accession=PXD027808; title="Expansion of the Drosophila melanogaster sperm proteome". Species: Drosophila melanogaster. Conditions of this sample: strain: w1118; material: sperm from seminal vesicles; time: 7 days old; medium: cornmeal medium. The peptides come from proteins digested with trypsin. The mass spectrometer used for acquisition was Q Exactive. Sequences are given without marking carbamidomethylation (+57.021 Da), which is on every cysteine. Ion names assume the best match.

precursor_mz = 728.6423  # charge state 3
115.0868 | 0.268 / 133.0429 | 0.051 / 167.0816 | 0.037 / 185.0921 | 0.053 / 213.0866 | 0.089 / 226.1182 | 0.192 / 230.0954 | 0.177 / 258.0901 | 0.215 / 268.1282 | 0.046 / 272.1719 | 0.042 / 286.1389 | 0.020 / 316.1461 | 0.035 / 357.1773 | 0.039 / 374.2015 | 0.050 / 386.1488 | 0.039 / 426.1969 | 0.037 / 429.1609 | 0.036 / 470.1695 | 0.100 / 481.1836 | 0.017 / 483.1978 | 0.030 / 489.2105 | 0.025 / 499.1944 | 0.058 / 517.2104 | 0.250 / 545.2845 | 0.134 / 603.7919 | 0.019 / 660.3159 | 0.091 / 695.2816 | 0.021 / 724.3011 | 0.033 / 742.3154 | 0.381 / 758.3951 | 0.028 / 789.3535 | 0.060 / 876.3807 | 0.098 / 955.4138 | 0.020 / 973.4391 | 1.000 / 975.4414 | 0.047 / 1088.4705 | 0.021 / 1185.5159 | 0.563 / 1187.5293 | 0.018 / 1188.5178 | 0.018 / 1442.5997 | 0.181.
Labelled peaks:
272.1719 → y2 +PR
545.2845 → y4 +LC
660.3159 → y5 +D
789.3535 → y6 +E
876.3807 → y7 +S
973.4391 → y8 +P
1088.4705 → y9 +D
1185.5159 → y10 +P
1442.5997 → y12 +PC
185.0921 → b2 +PS
286.1389 → b3 +T
357.1773 → b4 +A
517.2104 → b5 +C
742.3154 → b7 +PQ
955.4138 → y8-H2O
167.0816 → b2-H2O
268.1282 → b3-H2O
499.1944 → b5-H2O
724.3011 → b7-H2O
489.2105 → a5
213.0866 → int PD
226.1182 → int PQ
230.0954 → int CP-CO
258.0901 → int CP
386.1488 → int CPQ
429.1609 → int DPSE
470.1695 → int PCPD
483.1978 → int CPQP
695.2816 → int PQPCPD
133.0429 → C(cam) immonium
Candidate: PSTACPQPCPDPSEDLCPR
Est. probability: 99%
PTMs: only the fixed ones
Chemical formula: C88H138N26O33S3
Theoretical neutral mass: 2182.9082 Da
Explained intensity: 88%
From protein: AT20732p (Dmel\CG33340, Q8IMW8)
Protein's organism: Drosophila melanogaster
Measured neutral mass: 2182.905 Da
Order taken from the database: P1-S2, P6-Q7, P8-C9, L16-C17, P18-R19